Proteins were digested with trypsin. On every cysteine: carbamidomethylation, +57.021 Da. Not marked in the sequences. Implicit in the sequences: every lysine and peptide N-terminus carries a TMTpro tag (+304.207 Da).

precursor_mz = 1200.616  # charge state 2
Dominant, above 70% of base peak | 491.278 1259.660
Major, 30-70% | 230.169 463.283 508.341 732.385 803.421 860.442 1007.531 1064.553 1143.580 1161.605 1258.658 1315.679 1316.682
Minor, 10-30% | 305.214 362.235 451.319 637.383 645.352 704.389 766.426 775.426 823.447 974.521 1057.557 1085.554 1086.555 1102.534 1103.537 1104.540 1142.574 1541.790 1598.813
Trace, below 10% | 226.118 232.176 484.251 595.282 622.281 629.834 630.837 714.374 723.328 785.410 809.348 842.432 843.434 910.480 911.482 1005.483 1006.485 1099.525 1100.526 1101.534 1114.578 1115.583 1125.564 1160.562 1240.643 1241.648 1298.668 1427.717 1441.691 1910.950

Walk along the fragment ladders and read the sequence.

The uncharged mass of the precursor at m/z 1200.616 (2+) is 2399.217 Da.

Take water plus a proton (19.018) as the start and read the y series from the C-terminus:
y1 451.319: +432.301 = K(+304.21)
y2 508.341: +57.022 = G
y3 637.383: +129.042 = E
y4 766.426: +129.043 = E
y5 823.447: +57.021 = G
y6 910.480: +87.033 = S
y7 1007.531: +97.051 = P
y8 1064.553: +57.022 = G
y9 1161.605: +97.052 = P
y10 1258.658: +97.053 = P
y11 1315.679: +57.021 = G
From: last y ion; to: whole peptide (MH+); difference: 1084.55 = residues left unassigned

From a start of one proton (1.007), the b ions read from the N-terminal end:
b1 362.235: +361.228 = G with the terminal +304.21
b2 491.278: +129.043 = E
b4 645.352: +154.074 = a gap that could be G + P
b5 732.385: +87.033 = S
b6 803.421: +71.036 = A
b7 860.442: +57.021 = G
b9 1085.554: +225.112 = a gap that could be P + Q
b10 1142.574: +57.020 = G

These steps get as far as GE<gap 154.074>SAG<gap 225.112>GPPGPSGEEGK, leaving the gaps open.

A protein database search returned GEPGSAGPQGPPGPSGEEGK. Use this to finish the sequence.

- PG: calculated 154.074, observed 154.074
- PQ: calculated 225.111, observed 225.112
Whole peptide: calculated 2399.221 Da, measured 2399.217.

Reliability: 99%
Annotation: 226.12 is PQ internal, 305.21 is tag ion, 362.24 is b1, 451.32 is y1, 463.28 is a2, 491.28 is b2, 508.34 is y2, 629.83 is y10^2, 637.38 is y3, 645.35 is b4, 704.39 is a5, 714.37 is b5-H2O, 732.39 is b5, 766.43 is y4, 775.43 is a6, 785.41 is b6-H2O, 803.42 is b6, 823.45 is y5, 842.43 is b7-H2O, 843.43 is b7-H2O isotope, 860.44 is b7, 910.48 is y6, 911.48 is y6 isotope, 1007.53 is y7, 1057.56 is a9, 1064.55 is y8, 1085.55 is b9, 1086.56 is b9 isotope, 1114.58 is a10, 1115.58 is a10 isotope, 1142.57 is b10, 1161.61 is y9, 1240.64 is y10-H2O, 1241.65 is y10-H2O isotope, 1258.66 is y10, 1315.68 is y11, 1316.68 is y11 isotope